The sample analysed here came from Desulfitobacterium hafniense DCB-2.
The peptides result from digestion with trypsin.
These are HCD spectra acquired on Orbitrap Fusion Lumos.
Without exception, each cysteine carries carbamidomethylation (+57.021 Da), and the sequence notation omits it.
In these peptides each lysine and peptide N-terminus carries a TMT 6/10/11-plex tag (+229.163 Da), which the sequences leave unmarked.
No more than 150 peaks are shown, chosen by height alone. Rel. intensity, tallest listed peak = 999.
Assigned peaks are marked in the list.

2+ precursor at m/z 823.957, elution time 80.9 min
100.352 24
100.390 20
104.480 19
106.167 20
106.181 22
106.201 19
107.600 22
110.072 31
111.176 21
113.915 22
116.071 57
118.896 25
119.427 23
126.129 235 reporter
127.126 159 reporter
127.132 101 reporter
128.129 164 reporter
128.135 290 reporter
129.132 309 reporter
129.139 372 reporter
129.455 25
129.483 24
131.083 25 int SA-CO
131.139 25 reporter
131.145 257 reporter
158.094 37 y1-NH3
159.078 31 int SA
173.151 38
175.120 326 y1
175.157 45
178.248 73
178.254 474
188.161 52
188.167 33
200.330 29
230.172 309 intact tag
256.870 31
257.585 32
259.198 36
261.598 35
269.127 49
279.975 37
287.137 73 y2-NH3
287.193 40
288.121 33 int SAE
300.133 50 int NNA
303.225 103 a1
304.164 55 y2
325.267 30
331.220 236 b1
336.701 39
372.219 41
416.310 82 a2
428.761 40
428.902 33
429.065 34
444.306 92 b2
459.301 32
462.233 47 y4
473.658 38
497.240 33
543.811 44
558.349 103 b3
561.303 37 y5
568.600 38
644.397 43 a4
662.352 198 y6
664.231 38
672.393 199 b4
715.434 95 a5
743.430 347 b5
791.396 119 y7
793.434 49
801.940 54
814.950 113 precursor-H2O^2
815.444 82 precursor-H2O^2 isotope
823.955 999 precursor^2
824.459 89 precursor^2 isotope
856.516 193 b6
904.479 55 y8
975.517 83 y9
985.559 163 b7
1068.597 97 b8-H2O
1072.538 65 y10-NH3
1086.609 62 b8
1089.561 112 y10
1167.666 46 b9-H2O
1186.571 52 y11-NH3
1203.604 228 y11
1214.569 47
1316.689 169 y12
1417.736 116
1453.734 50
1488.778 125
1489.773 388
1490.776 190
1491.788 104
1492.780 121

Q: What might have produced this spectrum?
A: TINNAIETVSAER
Certainty: 99%